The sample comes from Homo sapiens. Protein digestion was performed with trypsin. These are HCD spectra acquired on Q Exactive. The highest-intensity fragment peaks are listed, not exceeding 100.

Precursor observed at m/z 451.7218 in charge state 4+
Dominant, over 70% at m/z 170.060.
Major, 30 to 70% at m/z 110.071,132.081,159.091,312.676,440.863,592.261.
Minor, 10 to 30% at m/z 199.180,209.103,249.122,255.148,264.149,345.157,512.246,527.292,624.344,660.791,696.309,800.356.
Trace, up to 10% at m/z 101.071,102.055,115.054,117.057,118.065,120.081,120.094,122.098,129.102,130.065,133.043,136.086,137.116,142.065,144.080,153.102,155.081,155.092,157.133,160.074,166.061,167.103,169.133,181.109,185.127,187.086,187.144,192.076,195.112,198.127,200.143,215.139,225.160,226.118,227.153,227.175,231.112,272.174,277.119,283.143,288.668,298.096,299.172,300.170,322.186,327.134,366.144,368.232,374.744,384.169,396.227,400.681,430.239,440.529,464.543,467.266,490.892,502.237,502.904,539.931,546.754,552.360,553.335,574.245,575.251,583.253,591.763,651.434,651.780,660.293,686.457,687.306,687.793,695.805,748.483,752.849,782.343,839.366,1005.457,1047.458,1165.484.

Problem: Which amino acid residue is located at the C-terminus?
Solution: Residue: arginine (R).

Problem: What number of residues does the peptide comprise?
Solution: It contains 14 residues.

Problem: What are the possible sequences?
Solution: {"WLLAHC(+57.02)GR(+10.01)PQTEC(+57.02)R(+10.01)": "firm"}

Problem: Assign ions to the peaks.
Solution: {"y9^2+": 592.26, "immonium H": 110.07, "immonium W": 159.09, "y10^3+": 440.86, "y11^2+": 696.31, "y10^2+": 660.79, "y2": 345.16, "int(LL-CO)": 199.18, "y8^2+": 512.25, "int(AH)": 209.10, "y6": 800.36, "y1": 185.13, "int(LL)": 227.18, "a2": 272.17, "y11^3+": 464.54, "int(AH-CO)": 181.11, "y10-H2O^2+": 651.78, "y12^2+": 752.85, "immonium C(cam)": 133.04, "y4": 575.25, "y13^3+": 539.93, "int(HC(+57.02))": 298.10, "y9-H2O^2+": 583.25, "int(LAH)": 322.19, "y12^3+": 502.24, "immonium E": 102.06, "int(PQ)": 226.12, "y11-H2O^2+": 687.31, "immonium Q": 101.07, "int(C(+57.02)GR(+10.01))": 384.17, "b2": 300.17, "y6^2+": 400.68, "y6-H2O": 782.34, "y11-NH3^2+": 687.79}

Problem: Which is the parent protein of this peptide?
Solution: DNA-dependent protein kinase catalytic subunit (PRKDC, P78527), residues 1171 to 1184.

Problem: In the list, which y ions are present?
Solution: y1, y2, y4, y6, y8, y9, y10, y11, y12 and y13.

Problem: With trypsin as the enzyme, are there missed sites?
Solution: The peptide contains none.

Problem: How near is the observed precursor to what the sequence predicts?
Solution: The computed m/z is 451.7216; the error is therefore +0.5 ppm.